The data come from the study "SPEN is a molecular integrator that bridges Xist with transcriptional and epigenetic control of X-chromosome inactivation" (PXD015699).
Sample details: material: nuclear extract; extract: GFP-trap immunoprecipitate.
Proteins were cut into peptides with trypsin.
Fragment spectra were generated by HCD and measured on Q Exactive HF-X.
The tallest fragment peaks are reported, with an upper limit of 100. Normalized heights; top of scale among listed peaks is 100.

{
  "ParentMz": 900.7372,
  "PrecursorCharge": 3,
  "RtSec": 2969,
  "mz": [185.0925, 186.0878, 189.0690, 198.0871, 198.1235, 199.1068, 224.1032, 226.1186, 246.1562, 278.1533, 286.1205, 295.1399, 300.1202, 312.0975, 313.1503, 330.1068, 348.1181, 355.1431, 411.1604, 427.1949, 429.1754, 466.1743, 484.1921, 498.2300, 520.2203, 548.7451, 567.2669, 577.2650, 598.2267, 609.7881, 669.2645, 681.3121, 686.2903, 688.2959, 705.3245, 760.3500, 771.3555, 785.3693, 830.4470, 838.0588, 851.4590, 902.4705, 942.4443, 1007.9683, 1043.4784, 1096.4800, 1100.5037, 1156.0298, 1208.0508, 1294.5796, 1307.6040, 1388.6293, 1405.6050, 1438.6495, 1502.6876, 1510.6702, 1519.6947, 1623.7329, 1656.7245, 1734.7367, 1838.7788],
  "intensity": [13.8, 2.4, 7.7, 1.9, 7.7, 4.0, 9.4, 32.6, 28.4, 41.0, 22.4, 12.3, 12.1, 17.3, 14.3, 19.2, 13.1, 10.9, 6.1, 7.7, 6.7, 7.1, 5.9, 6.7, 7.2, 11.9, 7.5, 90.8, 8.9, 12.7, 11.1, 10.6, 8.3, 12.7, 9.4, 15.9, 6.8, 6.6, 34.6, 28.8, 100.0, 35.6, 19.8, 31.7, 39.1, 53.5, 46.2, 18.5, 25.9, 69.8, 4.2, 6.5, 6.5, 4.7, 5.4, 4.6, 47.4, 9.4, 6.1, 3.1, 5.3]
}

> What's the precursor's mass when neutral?
2699.190 Da, obtained as 3 × (m/z − 1.00728).

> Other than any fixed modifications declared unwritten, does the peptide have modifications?
Nope.

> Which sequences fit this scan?
  MGPSQNAMVQHPQPTPMYQPSDMK (very high, 99%)

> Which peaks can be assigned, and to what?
[(185.0925, "internal PS"), (186.0878, "internal NA"), (189.0690, "b2"), (198.1235, "internal PQ-CO"), (199.1068, "internal PT"), (226.1186, "internal PQ"), (278.1533, "y2"), (286.1205, "b3"), (295.1399, "internal PSQ-H2O"), (300.1202, "internal PSD"), (313.1503, "internal PSQ"), (355.1431, "b4-H2O"), (427.1949, "internal PSQN"), (484.1921, "b5-NH3"), (498.2300, "internal PSQNA"), (520.2203, "internal PMYQ"), (548.7451, "y9++"), (577.2650, "y5"), (598.2267, "b6-NH3"), (669.2645, "b7-NH3"), (686.2903, "b7"), (688.2959, "y6-NH3"), (705.3245, "y6"), (760.3500, "y13++"), (942.4443, "y16++"), (1007.9683, "y17++"), (1043.4784, "y18++"), (1096.4800, "y9"), (1100.5037, "y19++"), (1156.0298, "y20-NH3++"), (1208.0508, "y21++"), (1294.5796, "y11"), (1388.6293, "b13-H2O"), (1405.6050, "y12-NH3"), (1519.6947, "y13")]

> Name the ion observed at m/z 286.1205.
For m/z 286.1205, the assignment is b3: the first 3 residues (MGP), charge 1+.

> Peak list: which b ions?
b2, b3 and b7.

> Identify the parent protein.
Nuclear receptor coactivator 3 (Ncoa3, O09000), residues 1314 to 1337.